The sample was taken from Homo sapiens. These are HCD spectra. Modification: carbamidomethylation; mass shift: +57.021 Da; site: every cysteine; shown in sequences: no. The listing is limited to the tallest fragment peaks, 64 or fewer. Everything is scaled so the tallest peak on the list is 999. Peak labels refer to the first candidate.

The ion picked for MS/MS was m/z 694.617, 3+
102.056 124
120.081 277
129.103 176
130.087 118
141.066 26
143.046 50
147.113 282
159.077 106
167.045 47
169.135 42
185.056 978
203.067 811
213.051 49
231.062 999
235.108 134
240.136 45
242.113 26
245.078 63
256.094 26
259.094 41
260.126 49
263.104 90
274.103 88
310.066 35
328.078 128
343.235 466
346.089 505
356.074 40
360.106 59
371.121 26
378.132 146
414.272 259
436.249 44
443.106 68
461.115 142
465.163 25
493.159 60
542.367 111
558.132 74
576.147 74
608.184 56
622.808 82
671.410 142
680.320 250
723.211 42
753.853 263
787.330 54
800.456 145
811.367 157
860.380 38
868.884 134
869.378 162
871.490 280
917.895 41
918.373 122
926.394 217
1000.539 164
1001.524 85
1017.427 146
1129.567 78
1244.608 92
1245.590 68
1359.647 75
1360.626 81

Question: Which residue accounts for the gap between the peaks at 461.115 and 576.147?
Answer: The spacing of 115.032 matches aspartate (D), whose residue mass is 115.027.

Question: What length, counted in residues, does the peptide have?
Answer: The peptide is 18 residues long.

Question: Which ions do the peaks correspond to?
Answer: 231.062 is b2; 203.067 is a2; 346.089 is b3; 343.235 is y3; 147.113 is y1; 871.490 is y8; 120.081 is imm. F; 753.853 is y13^2+; 414.272 is y4; 680.320 is y12^2+; 926.394 is y16^2+; 129.103 is y1-H2O; 1000.539 is y9; 869.378 is y15^2+ isotope; 811.367 is y14^2+; 378.132 is internal-DDF; 800.456 is y7; 461.115 is b4; 671.410 is y6; 868.884 is y15^2+; 235.108 is internal-DF-CO; 328.078 is b3-H2O; 102.056 is imm. E; 130.087 is y1-NH3; 542.367 is y5; 1244.608 is y11; 263.104 is internal-DF; 622.808 is y11^2+; 1129.567 is y10; 576.147 is b5; 558.132 is b5-H2O; 443.106 is b4-H2O; 245.078 is internal-DE; 493.159 is internal-DDDF; 360.106 is internal-DDE; 213.051 is b2-H2O; 436.249 is y8^2+; 723.211 is b6; 259.094 is internal-EE

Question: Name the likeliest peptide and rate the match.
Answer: DDDDDFDDEEAEEKAPVK
Confidence: 0.99
Alternative assignments: none in contention

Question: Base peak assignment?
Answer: The signal at m/z 231.062 is annotated b2: the first 2 residues (DD), charge 1+.

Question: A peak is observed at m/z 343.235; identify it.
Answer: Assignment for m/z 343.235: y3, i.e. the last 3 residues (PVK), charge 1+.

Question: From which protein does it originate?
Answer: Nucleophosmin (NPM1, P06748), residues 176 to 193.